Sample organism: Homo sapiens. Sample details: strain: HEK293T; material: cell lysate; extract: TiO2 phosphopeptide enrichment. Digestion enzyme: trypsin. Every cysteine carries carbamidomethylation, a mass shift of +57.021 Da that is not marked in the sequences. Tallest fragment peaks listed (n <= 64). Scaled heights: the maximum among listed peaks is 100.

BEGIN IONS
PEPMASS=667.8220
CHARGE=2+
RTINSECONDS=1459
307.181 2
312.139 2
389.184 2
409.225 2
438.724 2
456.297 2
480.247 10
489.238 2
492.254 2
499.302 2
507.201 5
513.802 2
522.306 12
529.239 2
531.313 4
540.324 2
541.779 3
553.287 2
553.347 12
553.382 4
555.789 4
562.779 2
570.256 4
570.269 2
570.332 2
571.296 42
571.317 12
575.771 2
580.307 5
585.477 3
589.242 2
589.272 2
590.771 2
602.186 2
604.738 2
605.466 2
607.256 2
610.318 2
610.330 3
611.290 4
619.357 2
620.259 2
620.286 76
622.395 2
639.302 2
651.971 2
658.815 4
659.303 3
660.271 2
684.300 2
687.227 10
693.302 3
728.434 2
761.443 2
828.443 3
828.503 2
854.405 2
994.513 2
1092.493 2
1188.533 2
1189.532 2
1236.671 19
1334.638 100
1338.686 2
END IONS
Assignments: 828.443 y8, 1092.493 y10 +PS(ph), 507.201 b5, 1188.533 b12, 994.513 y10-H3PO4, 1189.532 y12-NH3, 409.225 b5-H3PO4, 489.238 b11-H3PO4^2+, 658.815 p-H2O^2+, 659.303 p-NH3^2+, 1334.638 p
Top candidate: KGGPS(ph)PGDVEAIK (prob. 0.90)
Precursor mass error: +1.2 ppm | From protein: U2 small nuclear ribonucleoprotein A' (SNRPA1, P09661) | Protein's organism: Homo sapiens | Order not shown by the fragments: K1-G3, P4-S5, P6-I12